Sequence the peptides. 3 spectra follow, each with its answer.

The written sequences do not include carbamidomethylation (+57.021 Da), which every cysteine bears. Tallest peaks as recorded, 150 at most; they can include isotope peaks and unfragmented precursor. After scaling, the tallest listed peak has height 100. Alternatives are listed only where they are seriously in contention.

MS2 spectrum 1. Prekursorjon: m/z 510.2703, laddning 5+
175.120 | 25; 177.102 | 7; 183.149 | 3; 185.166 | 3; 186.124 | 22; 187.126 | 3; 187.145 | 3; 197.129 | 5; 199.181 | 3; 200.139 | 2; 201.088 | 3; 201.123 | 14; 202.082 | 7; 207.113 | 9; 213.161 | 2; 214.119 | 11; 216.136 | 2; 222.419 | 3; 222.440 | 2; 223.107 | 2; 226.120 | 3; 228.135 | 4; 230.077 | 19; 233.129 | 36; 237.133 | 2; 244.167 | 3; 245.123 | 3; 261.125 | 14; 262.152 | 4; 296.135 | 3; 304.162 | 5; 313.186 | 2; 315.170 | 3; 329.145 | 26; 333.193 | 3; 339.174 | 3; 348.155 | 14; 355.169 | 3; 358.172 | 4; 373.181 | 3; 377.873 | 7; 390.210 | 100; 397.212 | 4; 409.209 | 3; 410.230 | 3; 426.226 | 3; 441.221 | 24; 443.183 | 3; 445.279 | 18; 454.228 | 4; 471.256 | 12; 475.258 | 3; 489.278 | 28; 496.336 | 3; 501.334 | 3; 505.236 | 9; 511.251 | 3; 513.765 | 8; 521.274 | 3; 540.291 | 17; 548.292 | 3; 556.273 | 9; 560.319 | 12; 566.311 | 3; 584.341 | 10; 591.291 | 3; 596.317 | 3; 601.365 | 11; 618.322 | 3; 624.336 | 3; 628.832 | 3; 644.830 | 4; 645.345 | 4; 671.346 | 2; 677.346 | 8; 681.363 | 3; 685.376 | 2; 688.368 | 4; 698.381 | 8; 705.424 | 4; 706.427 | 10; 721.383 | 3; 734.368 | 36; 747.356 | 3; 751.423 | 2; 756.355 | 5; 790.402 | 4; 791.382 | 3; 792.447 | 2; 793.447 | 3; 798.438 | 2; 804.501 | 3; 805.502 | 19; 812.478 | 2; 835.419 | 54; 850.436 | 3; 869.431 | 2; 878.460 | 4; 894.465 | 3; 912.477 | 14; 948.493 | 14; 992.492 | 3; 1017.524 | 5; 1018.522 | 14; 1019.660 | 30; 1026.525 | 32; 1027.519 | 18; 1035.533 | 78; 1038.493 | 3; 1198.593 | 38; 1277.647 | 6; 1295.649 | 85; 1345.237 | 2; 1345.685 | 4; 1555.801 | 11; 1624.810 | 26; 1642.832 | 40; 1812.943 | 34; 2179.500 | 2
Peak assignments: 175.120 y1 | 186.124 internal VN-CO | 187.126 internal VN-CO isotope | 200.139 internal NL-CO | 201.123 internal SL | 202.082 a2 | 214.119 internal VN | 228.135 internal NL | 230.077 b2 | 233.129 internal PY-CO | 237.133 internal HV | 261.125 internal PY | 296.135 internal TGH | 304.162 y2 | 329.145 b3 | 339.174 y5++ | 348.155 internal PYS | 358.172 internal KDN | 409.209 y7-H2O++ | 441.221 y3 | 443.183 b4 | 471.256 internal LKDN | 513.765 b9++ | 540.291 y4 | 556.273 b5 | 591.291 y10-NH3++ | 677.346 y5 | 734.368 y6 | 835.419 y7 | 894.465 b8-H2O | 912.477 b8 | 948.493 y8 | 1017.524 y9-H2O | 1018.522 y9-NH3 | 1026.525 b9 | 1035.533 y9 | 1198.593 y10 | 1277.647 y11-H2O | 1295.649 y11
Best candidate: NDVNLLKDNLIPYSLTGHVHER (confidence 99%)
Calculated mass: 2546.3241 Da
From protein: Semialdehyde dehydrogenase NAD-binding domain-containing protein (BJF96_g8554, A0A2J8DS26)
Organism: Verticillium dahliae
Residues the ladder does not order: N1-D2, L6-D8

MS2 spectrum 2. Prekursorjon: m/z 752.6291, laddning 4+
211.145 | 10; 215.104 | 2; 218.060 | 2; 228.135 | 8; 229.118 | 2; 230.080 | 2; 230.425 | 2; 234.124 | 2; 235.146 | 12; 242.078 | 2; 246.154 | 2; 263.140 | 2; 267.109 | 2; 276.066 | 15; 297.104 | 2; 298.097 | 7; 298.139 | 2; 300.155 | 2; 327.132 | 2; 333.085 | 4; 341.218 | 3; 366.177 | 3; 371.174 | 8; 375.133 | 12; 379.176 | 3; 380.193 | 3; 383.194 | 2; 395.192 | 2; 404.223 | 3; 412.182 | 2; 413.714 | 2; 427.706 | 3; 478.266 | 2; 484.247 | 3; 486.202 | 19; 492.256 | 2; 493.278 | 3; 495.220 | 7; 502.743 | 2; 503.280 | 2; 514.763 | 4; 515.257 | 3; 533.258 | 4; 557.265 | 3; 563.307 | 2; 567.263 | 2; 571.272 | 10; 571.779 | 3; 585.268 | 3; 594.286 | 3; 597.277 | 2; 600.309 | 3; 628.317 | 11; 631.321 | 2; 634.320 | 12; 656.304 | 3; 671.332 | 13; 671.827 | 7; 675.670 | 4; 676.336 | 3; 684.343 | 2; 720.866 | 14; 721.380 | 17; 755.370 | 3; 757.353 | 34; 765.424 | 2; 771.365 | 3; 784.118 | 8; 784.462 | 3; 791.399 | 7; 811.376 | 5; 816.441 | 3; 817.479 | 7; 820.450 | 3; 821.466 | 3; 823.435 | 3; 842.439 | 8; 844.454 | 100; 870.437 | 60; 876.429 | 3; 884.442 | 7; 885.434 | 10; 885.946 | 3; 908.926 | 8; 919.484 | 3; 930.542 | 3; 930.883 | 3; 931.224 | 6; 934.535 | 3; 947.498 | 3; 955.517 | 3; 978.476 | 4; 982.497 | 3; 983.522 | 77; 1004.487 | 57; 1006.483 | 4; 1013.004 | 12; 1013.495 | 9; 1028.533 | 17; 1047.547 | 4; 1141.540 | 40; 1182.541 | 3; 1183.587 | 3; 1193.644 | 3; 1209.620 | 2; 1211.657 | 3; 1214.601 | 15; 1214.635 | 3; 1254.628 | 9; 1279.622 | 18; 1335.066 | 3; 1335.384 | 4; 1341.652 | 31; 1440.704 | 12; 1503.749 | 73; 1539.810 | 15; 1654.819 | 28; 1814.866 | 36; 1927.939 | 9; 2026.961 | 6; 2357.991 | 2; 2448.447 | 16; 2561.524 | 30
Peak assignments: 211.145 internal LP | 215.104 internal VD | 229.118 internal DL | 235.146 a2 | 263.140 b2 | 267.109 internal HE | 276.066 internal CD | 298.097 internal HC | 366.177 internal DLH | 371.174 internal PLC | 375.133 internal CDV | 379.176 b6++ | 380.193 internal LHE | 404.223 y3 | 486.202 internal PLCD | 492.256 b8++ | 493.278 internal LHEL | 495.220 internal DLHE | 502.743 y8++ | 515.257 y4-H2O | 533.258 y4 | 571.272 y9++ | 585.268 internal PLCDV | 628.317 b5 | 634.320 y5 | 671.332 y11++ | 675.670 y17+++ | 684.343 internal PLCDVV | 720.866 y12++ | 757.353 b6 | 842.439 a7 | 844.454 y7 | 870.437 b7 | 983.522 b8 | 1004.487 y8 | 1013.004 y17++ | 1141.540 y9 | 1193.644 b10 | 1254.628 y10 | 1341.652 y11 | 1440.704 y12 | 1539.810 y13 | 1654.819 y14 | 1814.866 y15 | 1927.939 y16
Best candidate: YVDLHELLPLCDVVSLHCPLTEQTR (confidence 99%)
Calculated mass: 3006.4943 Da
From protein: D-lactate dehydrogenase (BJF96_g6361, A0A2J8BZY0)
Organism: Verticillium dahliae
Residues the ladder does not order: Y1-V2, D3-H5, P19-L20, Q23-R25

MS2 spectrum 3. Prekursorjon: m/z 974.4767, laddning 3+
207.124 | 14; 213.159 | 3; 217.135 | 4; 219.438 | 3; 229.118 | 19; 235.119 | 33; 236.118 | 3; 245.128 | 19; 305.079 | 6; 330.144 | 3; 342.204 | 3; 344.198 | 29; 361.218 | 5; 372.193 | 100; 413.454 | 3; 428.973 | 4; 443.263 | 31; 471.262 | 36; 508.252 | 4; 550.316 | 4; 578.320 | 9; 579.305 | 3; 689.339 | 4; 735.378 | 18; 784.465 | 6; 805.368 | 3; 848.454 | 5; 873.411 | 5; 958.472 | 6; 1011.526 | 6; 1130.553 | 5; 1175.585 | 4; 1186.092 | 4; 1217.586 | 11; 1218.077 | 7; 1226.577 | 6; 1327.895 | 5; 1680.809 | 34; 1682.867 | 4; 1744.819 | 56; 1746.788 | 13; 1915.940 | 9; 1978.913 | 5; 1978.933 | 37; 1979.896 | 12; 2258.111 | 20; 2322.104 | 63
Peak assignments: 207.124 internal PH-CO | 213.159 internal LV | 229.118 internal VE | 235.119 internal PH | 245.128 internal PF | 342.204 internal LVE | 344.198 a3 | 361.218 y3 | 372.193 b3 | 443.263 a4 | 471.262 b4 | 508.252 y4 | 735.378 y6 | 784.465 y7-CH4SO | 848.454 y7 | 1011.526 y8 | 1217.586 y20-NH3++ | 1218.077 y20-NH3++ isotope | 1680.809 y14-CH4SO | 1744.819 y14 | 1978.933 y16 | 2258.111 y19-CH4SO | 2322.104 y19
Best candidate: (pyro)-QFLVEPFVPHPQDTEYYINIM(ox)SVR (confidence 90%)
Calculated mass: 2920.4106 Da
Residues the ladder does not order: Q1-L3, P6-V8, P9-H10, P11-Y16, N19-I20, S22-R24

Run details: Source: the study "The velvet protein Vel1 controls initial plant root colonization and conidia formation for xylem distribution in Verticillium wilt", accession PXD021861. This sample is of Verticillium dahliae JR2 origin. Digested with trypsin. Measurements were performed with Q Exactive HF as the instrument. Charge deconvolution was applied to those fragments whose charge was readable.